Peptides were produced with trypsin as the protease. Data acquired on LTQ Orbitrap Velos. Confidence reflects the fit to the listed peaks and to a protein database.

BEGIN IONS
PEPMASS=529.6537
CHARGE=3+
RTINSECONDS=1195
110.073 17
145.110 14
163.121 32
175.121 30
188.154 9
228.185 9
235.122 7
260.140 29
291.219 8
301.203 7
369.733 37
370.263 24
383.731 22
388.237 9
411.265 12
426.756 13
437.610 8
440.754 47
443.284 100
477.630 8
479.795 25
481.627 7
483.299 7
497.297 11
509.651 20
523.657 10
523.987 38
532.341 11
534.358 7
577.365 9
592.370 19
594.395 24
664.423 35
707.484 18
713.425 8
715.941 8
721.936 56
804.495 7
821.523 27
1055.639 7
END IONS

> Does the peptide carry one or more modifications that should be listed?
Affirmative: an iTRAQ 4-plex tag on the N-terminus, an iTRAQ 4-plex tag on K2 and an iTRAQ 4-plex tag on K8.

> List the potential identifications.
  [+144.1021]-DK[+144.1021]PHNIFK[+144.1021]R 99%

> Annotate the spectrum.
443.28 → y8+++
440.75 → b5++
523.99 → parent-NH3+++
664.42 → y8++
175.12 → y1
260.14 → b1
821.52 → y5
479.80 → y6++
594.40 → y3
370.26 → internal K[+144.1021]P
383.73 → b4++
707.48 → y4
110.07 → imm H
145.11 → whole tag
411.27 → y5++
532.34 → b2
497.30 → b6++
523.66 → parent-H2O+++
577.37 → y3-NH3
804.50 → y5-NH3
235.12 → internal PH
1055.64 → y7